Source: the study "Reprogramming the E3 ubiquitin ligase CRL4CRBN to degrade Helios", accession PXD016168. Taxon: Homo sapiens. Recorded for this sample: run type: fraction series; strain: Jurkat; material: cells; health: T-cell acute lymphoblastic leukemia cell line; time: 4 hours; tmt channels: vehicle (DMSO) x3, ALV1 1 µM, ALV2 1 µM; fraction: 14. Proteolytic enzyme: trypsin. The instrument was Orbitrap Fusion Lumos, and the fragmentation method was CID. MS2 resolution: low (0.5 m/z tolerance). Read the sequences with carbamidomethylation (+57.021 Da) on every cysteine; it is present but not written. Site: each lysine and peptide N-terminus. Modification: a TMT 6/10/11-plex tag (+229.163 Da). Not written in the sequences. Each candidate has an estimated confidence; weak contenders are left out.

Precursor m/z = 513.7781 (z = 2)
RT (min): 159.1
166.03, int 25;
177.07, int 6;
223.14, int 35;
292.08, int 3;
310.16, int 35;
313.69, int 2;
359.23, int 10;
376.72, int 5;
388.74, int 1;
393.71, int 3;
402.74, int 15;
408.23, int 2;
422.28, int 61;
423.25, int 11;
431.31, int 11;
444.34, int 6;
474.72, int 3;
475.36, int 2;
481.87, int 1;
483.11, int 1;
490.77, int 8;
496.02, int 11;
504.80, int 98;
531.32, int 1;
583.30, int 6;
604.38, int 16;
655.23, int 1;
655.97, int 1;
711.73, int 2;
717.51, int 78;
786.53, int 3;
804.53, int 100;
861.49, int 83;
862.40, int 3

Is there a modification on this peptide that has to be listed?
None to report.

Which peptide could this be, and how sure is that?
TLCLSGF
Confidence: near certain

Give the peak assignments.
y1 = 166.03; y2 = 223.14; y3-H2O = 292.08; y3 = 310.16; y4 = 423.25; b2 = 444.34; prec-H2O++ = 504.80; y5 = 583.30; b3 = 604.38; b4 = 717.51; b5-H2O = 786.53; b5 = 804.53; b6 = 861.49; b6 13C = 862.40

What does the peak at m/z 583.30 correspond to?
The signal at m/z 583.30 is annotated y5: the last 5 residues (CLSGF), charge 1+.